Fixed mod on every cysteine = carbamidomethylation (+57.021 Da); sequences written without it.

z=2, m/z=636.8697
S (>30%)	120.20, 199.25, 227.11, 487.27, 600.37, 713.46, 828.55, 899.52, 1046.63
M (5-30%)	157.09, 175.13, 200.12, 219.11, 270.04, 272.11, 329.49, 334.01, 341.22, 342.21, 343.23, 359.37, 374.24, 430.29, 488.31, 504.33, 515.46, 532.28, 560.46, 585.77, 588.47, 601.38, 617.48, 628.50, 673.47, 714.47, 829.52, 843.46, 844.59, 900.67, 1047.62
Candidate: LLFADLLGSAPR (confidence 0.99)
Modifications: none; Monoisotopic mass: 1271.7238 Da; Precursor error: +0.8 ppm; Intensity explained: 77%; Protein match: Bifunctional glutamine synthetase adenylyltransferase/adenylyl-removing enzyme (glnE, A0A2N9AZL1); Position in protein: 580-591; Taxon: Methylorubrum extorquens; Residues whose order the peaks leave open: none
Ion assignments: {"120.20": "imm. F", "157.09": "y1-H2O", "175.13": "y1", "199.25": "a2", "227.11": "b2", "272.11": "y2", "343.23": "y3", "374.24": "b3", "430.29": "y4", "487.27": "y5", "488.31": "y5 M+1", "532.28": "a5", "560.46": "b5", "600.37": "y6", "601.38": "y6 M+1", "673.47": "b6", "713.46": "y7", "828.55": "y8", "829.52": "y8 M+1", "843.46": "b8", "899.52": "y9", "900.67": "y9 M+1", "1046.63": "y10", "1047.62": "y10 M+1"}

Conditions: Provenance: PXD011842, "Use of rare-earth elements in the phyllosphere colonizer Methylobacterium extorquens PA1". In terms of species, the sample is from Methylorubrum extorquens PA1. The sample: strain: PA1; material: bacterial cells. For digestion, trypsin was used. The measurements used Orbitrap Fusion as the mass spectrometer and HCD for fragmentation. The fragment scans are low resolution (about ±0.5 m/z).